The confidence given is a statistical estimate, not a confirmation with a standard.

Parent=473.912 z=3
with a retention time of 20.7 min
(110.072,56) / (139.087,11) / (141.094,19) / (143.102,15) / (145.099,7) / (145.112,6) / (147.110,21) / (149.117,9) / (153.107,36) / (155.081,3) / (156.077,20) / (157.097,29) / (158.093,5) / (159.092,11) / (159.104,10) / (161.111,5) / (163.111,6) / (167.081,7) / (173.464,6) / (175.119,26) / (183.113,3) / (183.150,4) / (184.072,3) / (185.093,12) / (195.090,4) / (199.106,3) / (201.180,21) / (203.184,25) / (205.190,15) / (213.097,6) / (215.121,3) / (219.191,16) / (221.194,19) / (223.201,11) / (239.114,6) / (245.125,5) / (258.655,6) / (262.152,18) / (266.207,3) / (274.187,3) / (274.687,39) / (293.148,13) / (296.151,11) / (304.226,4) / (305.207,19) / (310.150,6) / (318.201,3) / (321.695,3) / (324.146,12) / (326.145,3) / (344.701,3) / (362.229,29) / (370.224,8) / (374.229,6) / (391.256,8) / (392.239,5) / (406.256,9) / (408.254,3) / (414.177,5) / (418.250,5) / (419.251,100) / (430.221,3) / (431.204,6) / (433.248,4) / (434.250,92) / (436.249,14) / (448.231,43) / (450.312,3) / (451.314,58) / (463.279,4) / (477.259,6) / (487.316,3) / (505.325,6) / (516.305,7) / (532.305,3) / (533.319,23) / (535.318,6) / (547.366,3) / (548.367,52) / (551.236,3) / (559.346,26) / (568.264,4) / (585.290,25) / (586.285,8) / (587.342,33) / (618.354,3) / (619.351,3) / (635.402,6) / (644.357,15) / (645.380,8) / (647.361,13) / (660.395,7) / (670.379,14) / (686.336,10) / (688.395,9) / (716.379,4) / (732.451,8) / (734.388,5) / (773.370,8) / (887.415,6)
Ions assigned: 175.119 -> y1+ +R, 262.152 -> y2+ +S, 448.231 -> y3+ +W, 585.290 -> y4+ +H, 293.148 -> y4++, 686.336 -> y5+ +T, 773.370 -> y6+ +S, 887.415 -> y7+ +N, 434.250 -> b1+ +(itraq8)-E, 533.319 -> b2+ +V, 647.361 -> b3+ +N, 158.093 -> y1-NH3+, 245.125 -> y2-NH3+, 430.221 -> y3-H2O+, 431.204 -> y3-NH3+, 568.264 -> y4-NH3+, 716.379 -> b4-H2O+, 406.256 -> a1+, 505.325 -> a2+, 326.145 -> internal-STH, 110.072 -> imm. H, 159.092 -> imm. W
Top hit: (itraq8)-EVNSTHWSR [secure]
Mods: an iTRAQ 8-plex tag on the N-terminus | Chemical formula: C54[13C]7H94N19[15N]O19 | Calculated mass: 1418.7209 Da | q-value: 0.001 | Measured neutral mass: 1418.714 Da

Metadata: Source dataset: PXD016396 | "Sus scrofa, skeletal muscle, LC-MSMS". Sample origin: Sus scrofa domesticus. Experimental condition: run type: fraction series; strain: Duroc x Landrace x Large White crossbred; material: longissimus dorsi skeletal muscle; multiplexed diets: control (1.31% lysine), lysine deficiency (0.83% lysine), lysine rescue, pooled reference; fraction: 12. Protease used: trypsin. Instrument used: Orbitrap Fusion. Fragmentation used: HCD.